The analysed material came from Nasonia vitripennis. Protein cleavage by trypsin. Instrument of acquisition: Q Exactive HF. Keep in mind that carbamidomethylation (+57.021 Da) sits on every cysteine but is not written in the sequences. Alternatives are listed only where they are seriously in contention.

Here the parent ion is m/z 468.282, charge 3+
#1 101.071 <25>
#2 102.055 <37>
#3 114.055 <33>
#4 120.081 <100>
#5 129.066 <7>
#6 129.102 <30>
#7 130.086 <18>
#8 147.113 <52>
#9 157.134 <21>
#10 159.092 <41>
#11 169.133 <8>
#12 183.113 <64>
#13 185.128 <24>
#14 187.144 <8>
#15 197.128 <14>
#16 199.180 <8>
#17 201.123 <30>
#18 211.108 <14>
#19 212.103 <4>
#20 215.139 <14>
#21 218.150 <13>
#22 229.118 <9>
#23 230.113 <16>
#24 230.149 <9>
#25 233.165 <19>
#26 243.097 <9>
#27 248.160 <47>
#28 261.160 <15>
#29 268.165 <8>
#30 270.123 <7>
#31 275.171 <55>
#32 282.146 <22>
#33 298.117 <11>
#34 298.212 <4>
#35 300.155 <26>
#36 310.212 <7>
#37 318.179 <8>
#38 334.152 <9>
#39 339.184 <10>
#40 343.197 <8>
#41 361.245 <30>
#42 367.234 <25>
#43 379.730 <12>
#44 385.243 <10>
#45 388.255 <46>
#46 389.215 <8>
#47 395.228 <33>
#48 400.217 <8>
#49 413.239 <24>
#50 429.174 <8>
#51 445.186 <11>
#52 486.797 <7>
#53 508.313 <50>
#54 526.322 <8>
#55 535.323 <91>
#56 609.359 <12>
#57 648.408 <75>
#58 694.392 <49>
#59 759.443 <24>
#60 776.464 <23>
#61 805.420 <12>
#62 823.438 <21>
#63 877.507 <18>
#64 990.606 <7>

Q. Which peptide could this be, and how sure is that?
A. EVALLTQIFLGAK
Assignment confidence: confident

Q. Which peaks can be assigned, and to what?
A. 101.071: imm. Q | 102.055: a1 | 120.081: imm. F | 129.066: internal-GA | 129.102: y1-18 | 130.086: y1-17 | 147.113: y1 | 157.134: internal-AL-28 | 185.128: internal-AL | 187.144: internal-LT-28 | 197.128: internal-LT-18 | 201.123: a2 | 211.108: b2-18 | 212.103: internal-TQ-18 | 215.139: internal-LT | 218.150: y2 | 229.118: b2 | 230.113: internal-TQ | 233.165: internal-IF-28 | 261.160: internal-IF | 268.165: y5(2+) | 275.171: y3 | 282.146: b3-18 | 298.212: internal-ALL | 300.155: b3 | 318.179: internal-FLG | 343.197: internal-LTQ | 385.243: a4 | 388.255: y4 | 389.215: internal-QIF | 395.228: b4-18 | 413.239: b4 | 486.797: y9-18(2+) | 508.313: b5-18 | 526.322: b5 | 535.323: y5 | 609.359: b6-18 | 648.408: y6 | 759.443: y7-17 | 776.464: y7 | 877.507: y8 | 990.606: y9

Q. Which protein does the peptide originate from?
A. Uncharacterized protein (A0A7M7PXX6), residues 104 to 116; the same sequence is also encoded elsewhere (other genes: 1).